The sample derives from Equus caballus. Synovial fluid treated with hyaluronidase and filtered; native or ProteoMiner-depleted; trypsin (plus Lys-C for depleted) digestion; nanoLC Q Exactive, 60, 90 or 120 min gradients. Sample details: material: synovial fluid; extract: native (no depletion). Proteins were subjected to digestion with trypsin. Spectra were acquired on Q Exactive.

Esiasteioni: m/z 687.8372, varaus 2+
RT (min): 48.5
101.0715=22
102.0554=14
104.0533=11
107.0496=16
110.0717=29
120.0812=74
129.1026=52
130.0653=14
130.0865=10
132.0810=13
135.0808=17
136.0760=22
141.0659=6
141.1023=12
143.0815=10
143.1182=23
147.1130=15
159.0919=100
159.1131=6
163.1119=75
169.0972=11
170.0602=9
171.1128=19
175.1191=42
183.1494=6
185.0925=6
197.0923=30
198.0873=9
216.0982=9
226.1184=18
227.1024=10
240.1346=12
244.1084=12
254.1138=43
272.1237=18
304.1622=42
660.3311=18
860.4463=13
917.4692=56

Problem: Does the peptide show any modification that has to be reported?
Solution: Yes, modified as follows: acetylation on the N-terminus.

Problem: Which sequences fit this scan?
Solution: [Acetyl]-ATGWGSLLQDER (99%)

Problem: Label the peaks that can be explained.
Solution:
mz,ion
175.1191,y1+
304.1622,y2+
660.3311,y5+
860.4463,y7+
917.4692,y8+
272.1237,b3+
197.0923,b2-H2O+
254.1138,b3-H2O+
101.0715,immonium Q
102.0554,immonium E
159.0919,immonium W

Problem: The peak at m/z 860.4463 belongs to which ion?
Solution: m/z 860.4463 represents y7+, namely the last 7 residues (SLLQDER), charge 1+.

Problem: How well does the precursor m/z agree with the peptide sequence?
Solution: The calculated m/z equals 687.8360; accordingly, the error equals +1.7 ppm.

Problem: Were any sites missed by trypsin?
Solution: Count: 0.

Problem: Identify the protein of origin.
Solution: Glutathione synthetase (GSS, A0A9L0TCI5), residues 20 to 31.